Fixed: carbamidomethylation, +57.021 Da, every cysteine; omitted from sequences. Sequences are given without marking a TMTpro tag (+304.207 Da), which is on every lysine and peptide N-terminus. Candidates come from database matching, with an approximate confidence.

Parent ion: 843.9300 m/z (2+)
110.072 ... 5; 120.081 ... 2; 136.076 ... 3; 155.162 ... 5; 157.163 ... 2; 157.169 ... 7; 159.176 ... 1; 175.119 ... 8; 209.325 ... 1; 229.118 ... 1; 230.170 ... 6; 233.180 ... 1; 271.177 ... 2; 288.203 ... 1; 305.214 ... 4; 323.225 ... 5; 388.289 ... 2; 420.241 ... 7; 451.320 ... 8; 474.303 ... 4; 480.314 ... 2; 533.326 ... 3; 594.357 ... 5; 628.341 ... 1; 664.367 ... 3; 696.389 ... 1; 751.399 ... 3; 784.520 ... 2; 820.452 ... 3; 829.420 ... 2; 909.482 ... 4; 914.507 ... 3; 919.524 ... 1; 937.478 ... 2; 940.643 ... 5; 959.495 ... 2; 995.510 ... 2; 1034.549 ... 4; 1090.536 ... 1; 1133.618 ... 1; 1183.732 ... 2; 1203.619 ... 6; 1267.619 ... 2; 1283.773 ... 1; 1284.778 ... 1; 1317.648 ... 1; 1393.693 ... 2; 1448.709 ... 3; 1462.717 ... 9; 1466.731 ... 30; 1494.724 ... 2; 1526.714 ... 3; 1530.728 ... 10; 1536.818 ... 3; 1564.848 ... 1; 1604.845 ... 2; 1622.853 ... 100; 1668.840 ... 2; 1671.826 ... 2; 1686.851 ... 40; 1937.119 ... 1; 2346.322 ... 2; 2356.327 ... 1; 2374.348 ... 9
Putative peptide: DLMSWM(ox)ESVIR (confidence 90%)
Formula: C67[13C]7H120N16[15N]2O22S2
Calculated monoisotopic mass: 1685.8442 Da
Explained intensity: 26%
Bonds covered: 8 of 10
Source protein: Spectrin beta chain, erythrocytic-like (LOC103067093, A0A9F2WA83)
Location: 1639-1649
Protein's organism: Python bivittatus
Stretches of unproven order: M6-E7, S8-V9
Fragment annotation:
110.072 ... 5 <none>; 120.081 ... 2 <none>; 136.076 ... 3 <none>; 155.162 ... 5 <none>; 157.163 ... 2 <none>; 157.169 ... 7 <none>; 159.176 ... 1 <none>; 175.119 ... 8 <y1>; 209.325 ... 1 <none>; 229.118 ... 1 <none>; 230.170 ... 6 <none>; 233.180 ... 1 <none>; 271.177 ... 2 <y2-NH3>; 288.203 ... 1 <y2>; 305.214 ... 4 <cleaved tag>; 323.225 ... 5 <none>; 388.289 ... 2 <none>; 420.241 ... 7 <b1>; 451.320 ... 8 <none>; 474.303 ... 4 <y4>; 480.314 ... 2 <none>; 533.326 ... 3 <b2>; 594.357 ... 5 <none>; 628.341 ... 1 <none>; 664.367 ... 3 <b3>; 696.389 ... 1 <none>; 751.399 ... 3 <b4>; 784.520 ... 2 <none>; 820.452 ... 3 <none>; 829.420 ... 2 <none>; 909.482 ... 4 <a5>; 914.507 ... 3 <none>; 919.524 ... 1 <none>; 937.478 ... 2 <b5>; 940.643 ... 5 <none>; 959.495 ... 2 <y8-CH4SO>; 995.510 ... 2 <none>; 1034.549 ... 4 <none>; 1090.536 ... 1 <y9-CH4SO>; 1133.618 ... 1 <none>; 1183.732 ... 2 <none>; 1203.619 ... 6 <y10-CH4SO>; 1267.619 ... 2 <y10>; 1283.773 ... 1 <none>; 1284.778 ... 1 <none>; 1317.648 ... 1 <none>; 1393.693 ... 2 <none>; 1448.709 ... 3 <none>; 1462.717 ... 9 <none>; 1466.731 ... 30 <none>; 1494.724 ... 2 <b10-H2O>; 1526.714 ... 3 <none>; 1530.728 ... 10 <none>; 1536.818 ... 3 <none>; 1564.848 ... 1 <none>; 1604.845 ... 2 <none>; 1622.853 ... 100 <none>; 1668.840 ... 2 <none>; 1671.826 ... 2 <none>; 1686.851 ... 40 <precursor>; 1937.119 ... 1 <none>; 2346.322 ... 2 <none>; 2356.327 ... 1 <none>; 2374.348 ... 9 <none>

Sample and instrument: This one is from Python bivittatus. Experimental condition: material: heart ventricle tissue; mixed: pooled feeding timepoints (TMT multiplex). Digestion enzyme: trypsin. Recorded on Q Exactive HF-X. Charge deconvolution was applied to those fragments whose charge was readable.